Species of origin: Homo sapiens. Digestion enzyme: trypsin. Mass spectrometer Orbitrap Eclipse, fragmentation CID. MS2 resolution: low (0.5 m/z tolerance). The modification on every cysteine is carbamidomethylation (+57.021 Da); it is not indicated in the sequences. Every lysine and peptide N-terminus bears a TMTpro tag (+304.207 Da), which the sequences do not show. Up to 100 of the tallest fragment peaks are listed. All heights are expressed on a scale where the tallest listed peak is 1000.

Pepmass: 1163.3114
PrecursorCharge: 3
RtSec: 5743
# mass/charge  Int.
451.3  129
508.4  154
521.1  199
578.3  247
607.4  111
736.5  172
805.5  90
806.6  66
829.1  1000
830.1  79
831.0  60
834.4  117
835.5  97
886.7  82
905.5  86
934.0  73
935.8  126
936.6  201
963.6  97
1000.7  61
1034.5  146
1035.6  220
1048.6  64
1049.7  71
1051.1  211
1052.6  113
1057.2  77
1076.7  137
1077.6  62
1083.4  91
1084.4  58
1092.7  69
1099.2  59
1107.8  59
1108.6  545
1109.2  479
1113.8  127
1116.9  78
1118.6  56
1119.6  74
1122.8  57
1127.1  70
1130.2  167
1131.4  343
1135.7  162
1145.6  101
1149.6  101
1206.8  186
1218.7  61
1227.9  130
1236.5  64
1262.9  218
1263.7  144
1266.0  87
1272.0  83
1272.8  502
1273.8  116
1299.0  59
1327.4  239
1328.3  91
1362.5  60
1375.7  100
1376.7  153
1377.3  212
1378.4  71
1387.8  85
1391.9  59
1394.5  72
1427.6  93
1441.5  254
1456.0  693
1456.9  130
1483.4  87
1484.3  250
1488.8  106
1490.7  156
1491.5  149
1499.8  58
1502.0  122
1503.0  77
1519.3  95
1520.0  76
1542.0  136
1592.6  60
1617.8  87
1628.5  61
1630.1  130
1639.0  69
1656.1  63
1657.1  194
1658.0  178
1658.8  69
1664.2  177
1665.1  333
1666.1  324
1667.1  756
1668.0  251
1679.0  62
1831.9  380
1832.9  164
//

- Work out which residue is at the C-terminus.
  The residue is lysine (K).

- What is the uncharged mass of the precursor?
  That works out to 3486.912 Da: (m/z − 1.00728) × 3.

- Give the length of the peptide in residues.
  Residues: 27.

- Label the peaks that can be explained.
  451.3 = y1; 508.4 = y2; 607.4 = y3; 736.5 = y4; 835.5 = y5; 963.6 = y6; 1076.7 = y7; 1272.8 = y9; 1387.8 = y10; 1657.1 = y12; 829.1 = y12++; 886.7 = y13++; 1000.7 = y15++; 1057.2 = y16++; 1113.8 = y17++; 1227.9 = y19++; 1391.9 = y22++; 1427.6 = y23++; 1456.0 = y24++; 1542.0 = y26++; 578.3 = b3; 834.4 = b6; 905.5 = b7; 1034.5 = b8; 1149.6 = b9; 1375.7 = b11; 1488.8 = b12; 1617.8 = b13; 1831.9 = b15; 1051.1 = b17++; 1108.6 = b18++; 1206.8 = b20++; 1327.4 = b22++; 1376.7 = b23++; 1441.5 = b24++; 1490.7 = b25++; 1519.3 = b26++; 1639.0 = y12-H2O; 1218.7 = y19-H2O++; 1077.6 = y7 13C; 1273.8 = y9 13C; 1658.0 = y12 13C; 1832.9 = b15 13C

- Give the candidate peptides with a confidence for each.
  1) TGDGAQAEDLLLEVDLRDPVLQVEVGK (0.99)

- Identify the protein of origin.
  Protein PTHB1 (BBS9, Q3SYG4), residues 59 to 85.

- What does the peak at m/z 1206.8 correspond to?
  m/z 1206.8 is due to b20++, that is, the first 20 residues (TGDGAQAEDLLLEVDLRDPV), charge 2+.

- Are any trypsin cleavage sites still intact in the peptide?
  1, after R17.